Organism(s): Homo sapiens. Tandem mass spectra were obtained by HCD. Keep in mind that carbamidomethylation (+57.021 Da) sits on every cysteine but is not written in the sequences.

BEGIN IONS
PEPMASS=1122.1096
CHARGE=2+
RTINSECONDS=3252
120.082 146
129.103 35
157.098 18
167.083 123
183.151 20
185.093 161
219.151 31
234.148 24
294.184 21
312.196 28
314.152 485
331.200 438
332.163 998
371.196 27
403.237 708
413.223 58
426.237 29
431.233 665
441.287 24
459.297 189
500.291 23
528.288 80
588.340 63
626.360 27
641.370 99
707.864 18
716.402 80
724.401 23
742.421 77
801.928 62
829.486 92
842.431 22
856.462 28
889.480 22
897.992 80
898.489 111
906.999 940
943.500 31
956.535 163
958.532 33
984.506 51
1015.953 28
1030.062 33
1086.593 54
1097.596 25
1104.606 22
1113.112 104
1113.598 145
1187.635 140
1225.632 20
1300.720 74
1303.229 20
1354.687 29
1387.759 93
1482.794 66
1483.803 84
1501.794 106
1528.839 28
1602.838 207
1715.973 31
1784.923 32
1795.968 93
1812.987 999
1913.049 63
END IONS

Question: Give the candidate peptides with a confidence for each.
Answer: {"PSFVPITNSLTQELQEKPSK": 0.99}

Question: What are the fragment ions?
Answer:
120.08 F immonium
129.10 y(1)-H2O
157.10 a(2)
167.08 b(2)-H2O
185.09 b(2)
234.15 y(2)
294.18 internal PIT-H2O
312.20 internal PIT
314.15 b(3)-H2O
331.20 y(3)
332.16 b(3)
371.20 internal QEL
403.24 a(4)
413.22 b(4)-H2O
426.24 internal PITN
431.23 b(4)
441.29 y(4)-H2O
459.30 y(4)
500.29 a(5)
528.29 b(5)
588.34 y(5)
626.36 internal PITNSL
641.37 b(6)
716.40 y(6)
724.40 b(7)-H2O
742.42 b(7)
801.93 y(14) 2+
829.49 y(7)
856.46 b(8)
897.99 y(16)-H2O 2+
898.49 y(16)-NH3 2+
907.00 y(16) 2+
943.50 b(9)
956.54 y(17) 2+
958.53 y(8)
1030.06 y(18) 2+
1086.59 y(9)
1113.11 precursor-H2O 2+
1113.60 precursor-NH3 2+
1187.64 y(10)
1300.72 y(11)
1387.76 y(12)
1483.80 y(13)-H2O
1501.79 y(13)
1602.84 y(14)
1784.92 b(16)
1795.97 y(16)-NH3
1812.99 y(16)

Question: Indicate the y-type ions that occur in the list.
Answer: y2, y3, y4, y5, y6, y7, y8, y9, y10, y11, y12, y13, y14, y16, y17 and y18.

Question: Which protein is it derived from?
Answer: Alpha-N-acetylneuraminate alpha-2,8-sialyltransferase ST8SIA3 (ST8SIA3, O43173), residues 70 to 89.

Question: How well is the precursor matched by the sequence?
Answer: m/z (calc) = 1122.0995; error = +9.0 ppm.

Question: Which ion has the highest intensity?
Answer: You are looking at y(16) at m/z 1812.987, which corresponds to the last 16 residues (PITNSLTQELQEKPSK), charge 1+.